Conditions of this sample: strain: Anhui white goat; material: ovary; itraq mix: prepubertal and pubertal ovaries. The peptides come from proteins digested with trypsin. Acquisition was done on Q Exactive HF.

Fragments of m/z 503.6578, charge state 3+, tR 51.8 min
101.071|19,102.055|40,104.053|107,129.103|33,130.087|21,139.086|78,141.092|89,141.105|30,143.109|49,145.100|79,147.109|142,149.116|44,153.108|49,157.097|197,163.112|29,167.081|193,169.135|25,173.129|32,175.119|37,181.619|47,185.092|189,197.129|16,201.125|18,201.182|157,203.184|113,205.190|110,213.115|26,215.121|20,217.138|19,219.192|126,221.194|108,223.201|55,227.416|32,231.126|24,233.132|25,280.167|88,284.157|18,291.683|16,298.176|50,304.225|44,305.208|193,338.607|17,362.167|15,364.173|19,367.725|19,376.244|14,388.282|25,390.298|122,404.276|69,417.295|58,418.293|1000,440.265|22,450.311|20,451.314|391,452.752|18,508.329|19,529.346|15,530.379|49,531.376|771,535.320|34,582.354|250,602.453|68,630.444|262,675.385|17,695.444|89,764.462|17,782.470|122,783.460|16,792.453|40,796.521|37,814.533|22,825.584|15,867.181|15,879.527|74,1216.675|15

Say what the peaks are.
y_1 +K(itraq8) 451.314 | y_2 +M 582.354 | y_2^2 291.683 | y_3 +L 695.444 | y_4 +S 782.470 | y_5 +P 879.527 | y_5^2 440.265 | b_1 +(itraq8)-L 418.293 | b_2 +L 531.376 | b_3 +V 630.444 | b_5 +PS 814.533 | y_4-18 764.462 | b_5-18 796.521 | a_1 390.298 | a_3 602.453 | int. PS-28 157.097 | int. PS-18 167.081 | int. PS 185.092 | int. VPS 284.157 | int. PSL 298.176 | imm. M 104.053 | cleaved tag 305.208

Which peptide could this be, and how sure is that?
* (itraq8)-LLVPSLMK(itraq8) 99%

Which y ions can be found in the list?
y1, y2, y3, y4 and y5.